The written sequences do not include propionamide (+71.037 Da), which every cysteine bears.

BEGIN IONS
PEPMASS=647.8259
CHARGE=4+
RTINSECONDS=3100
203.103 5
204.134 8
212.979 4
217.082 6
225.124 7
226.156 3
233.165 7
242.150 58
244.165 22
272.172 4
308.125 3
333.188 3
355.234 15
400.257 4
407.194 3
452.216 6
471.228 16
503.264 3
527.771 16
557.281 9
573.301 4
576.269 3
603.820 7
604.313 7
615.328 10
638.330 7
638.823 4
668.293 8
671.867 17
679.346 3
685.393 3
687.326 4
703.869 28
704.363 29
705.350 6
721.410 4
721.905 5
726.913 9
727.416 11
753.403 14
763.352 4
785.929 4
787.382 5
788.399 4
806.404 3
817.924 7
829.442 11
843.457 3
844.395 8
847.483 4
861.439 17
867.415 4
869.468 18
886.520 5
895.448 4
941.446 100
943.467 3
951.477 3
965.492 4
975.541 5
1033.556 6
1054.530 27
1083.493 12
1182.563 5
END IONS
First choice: KWNQFYSEVLGRPTTLSETM[Oxidation]GK, probability 0.90
Modifications: oxidation on M20
Chemical formula: C115H178N30O36S
Calculated mass: 2587.2741 Da
Mass error: +0.2 ppm
Explained intensity: 24%
Bond coverage: 8 of 21
Residues whose order the peaks leave open: K1-Q4, F5-Y6, L10-L16, S17-E18, T19-M20, G21-K22
Annotated peaks:
703.869	y13++
861.439	y16++
671.867	y13-CH4SO++
753.403	y14++
1083.493	b8
829.442	y16-CH4SO++
557.281	b4
668.293	y6
204.134	y2
817.924	y15++
452.216	y4
1182.563	b9
785.929	y15-CH4SO++
867.415	b6
895.448	b15-H2O++
687.326	b5-NH3

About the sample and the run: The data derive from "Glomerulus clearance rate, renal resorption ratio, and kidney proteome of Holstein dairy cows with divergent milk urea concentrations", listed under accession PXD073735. Species sampled: Bos taurus. Sample conditions: strain: German Holstein; material: kidney cortex and medulla; medium: total mixed ration, 15% crude protein. The proteins were cleaved with trypsin. The instrument used was Q Exactive HF.